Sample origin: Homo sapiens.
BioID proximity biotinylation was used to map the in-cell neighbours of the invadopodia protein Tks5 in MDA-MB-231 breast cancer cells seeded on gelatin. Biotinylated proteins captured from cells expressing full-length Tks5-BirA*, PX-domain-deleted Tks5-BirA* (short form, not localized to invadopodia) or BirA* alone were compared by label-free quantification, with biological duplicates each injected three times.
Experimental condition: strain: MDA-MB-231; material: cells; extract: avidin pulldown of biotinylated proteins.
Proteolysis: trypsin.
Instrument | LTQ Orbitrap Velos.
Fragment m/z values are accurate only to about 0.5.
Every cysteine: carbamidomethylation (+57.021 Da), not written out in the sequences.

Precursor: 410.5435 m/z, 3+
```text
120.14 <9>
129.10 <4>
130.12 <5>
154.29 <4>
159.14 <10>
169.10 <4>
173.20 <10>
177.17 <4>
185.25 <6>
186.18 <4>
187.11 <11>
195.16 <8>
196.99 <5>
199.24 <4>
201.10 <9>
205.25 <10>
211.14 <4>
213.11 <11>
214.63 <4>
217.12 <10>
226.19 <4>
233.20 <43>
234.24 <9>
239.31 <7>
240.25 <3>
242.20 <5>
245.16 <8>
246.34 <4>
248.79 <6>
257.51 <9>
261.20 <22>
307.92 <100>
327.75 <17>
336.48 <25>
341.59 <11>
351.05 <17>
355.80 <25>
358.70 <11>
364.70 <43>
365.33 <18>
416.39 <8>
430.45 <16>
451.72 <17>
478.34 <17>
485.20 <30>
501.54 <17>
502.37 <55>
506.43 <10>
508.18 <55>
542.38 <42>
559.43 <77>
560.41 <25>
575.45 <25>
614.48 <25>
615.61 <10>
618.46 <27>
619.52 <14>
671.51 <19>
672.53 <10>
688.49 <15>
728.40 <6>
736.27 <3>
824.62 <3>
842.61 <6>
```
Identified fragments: {"129.10": "y1-18", "130.12": "y1-17", "187.11": "y3(2+)", "226.19": "y2-18", "307.92": "b6(2+) or y5(2+)", "355.80": "b7-18(2+) or y6-18(2+)", "364.70": "y6(2+) or b7(2+)", "502.37": "y4", "542.38": "b10(2+)"}
Match: QMGGQLLEEPK (25%)
Neutral mass: 1228.609 Da